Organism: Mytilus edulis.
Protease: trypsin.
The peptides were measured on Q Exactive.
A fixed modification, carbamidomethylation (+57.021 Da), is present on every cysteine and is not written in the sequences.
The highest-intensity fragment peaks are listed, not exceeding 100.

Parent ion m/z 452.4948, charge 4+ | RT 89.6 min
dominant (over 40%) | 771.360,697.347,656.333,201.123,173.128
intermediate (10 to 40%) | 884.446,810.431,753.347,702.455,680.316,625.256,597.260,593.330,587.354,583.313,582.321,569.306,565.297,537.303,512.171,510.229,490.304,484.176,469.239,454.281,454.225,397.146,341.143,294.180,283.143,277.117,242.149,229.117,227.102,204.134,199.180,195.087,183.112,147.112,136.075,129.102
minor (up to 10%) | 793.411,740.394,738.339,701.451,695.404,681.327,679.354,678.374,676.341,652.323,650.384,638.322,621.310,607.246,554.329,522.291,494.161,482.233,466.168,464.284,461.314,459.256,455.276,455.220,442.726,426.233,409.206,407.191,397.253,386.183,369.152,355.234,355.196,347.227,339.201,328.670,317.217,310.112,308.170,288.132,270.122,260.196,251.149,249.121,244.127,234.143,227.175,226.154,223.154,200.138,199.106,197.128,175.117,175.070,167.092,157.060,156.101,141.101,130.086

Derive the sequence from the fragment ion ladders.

The precursor appears at m/z 452.4948 with charge 4+; its neutral mass is 1805.950 Da.

y series (read from the C-terminus; start 19.018, water plus a proton):
y1 147.112: +128.094 = K
y2 260.196: +113.084 = L/I
y3 397.253: +137.057 = H
y4 454.281: +57.028 = G
y5 569.306: +115.025 = D
y6 656.333: +87.027 = S
y7 771.360: +115.027 = D
y8 884.446: +113.086 = L/I
MH+ minus the last y ion: 922.51 = unidentified residues

Reading from the N-terminal end, the b series starts at a proton (1.007):
b2 229.117: +228.110 = maybe D + L/I, or E + V, or M + P; order not shown
b 583.313: +354.196 = unidentified residues
b 697.347: +114.034 = N
b 810.431: +113.084 = L/I

From b 810.431, y 884.446 and the neutral mass: 113.09 = L/I

Putting the steps together: [228.110 Da][354.196 Da]NLLLDSDGHLK. This is not a full sequence. L = Leu or Ile.

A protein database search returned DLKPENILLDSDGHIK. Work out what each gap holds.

The gap of 228.110 is DL, calculated 228.111.
The gap of 354.196 is KPE, calculated 354.190.
The peptide's calculated mass is 1805.952 Da.

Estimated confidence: 99%
Peak assignments: 147.11 is y1; 260.20 is y2; 397.25 is y3; 454.28 is y4; 569.31 is y5; 656.33 is y6; 328.67 is y6^2; 771.36 is y7; 386.18 is y7^2; 884.45 is y8; 442.73 is y8^2; 229.12 is b2; 583.31 is b5; 697.35 is b6; 810.43 is b7; 129.10 is y1-18; 130.09 is y1-17; 638.32 is y6-18; 753.35 is y7-18; 339.20 is b3-18; 565.30 is b5-18; 680.32 is b6-17; 793.41 is b7-17; 201.12 is a2; 308.17 is int. GHI; 310.11 is int. DGH; 341.14 is int. PEN; 355.20 is int. KPE; 397.15 is int. SDGH; 454.23 is int. PENI; 469.24 is int. KPEN
Likely also present: YFEFIGK/2 at m/z 452.23, with 204.13 is y2; 317.22 is y3; 464.28 is y4; 593.33 is y5; 740.39 is y6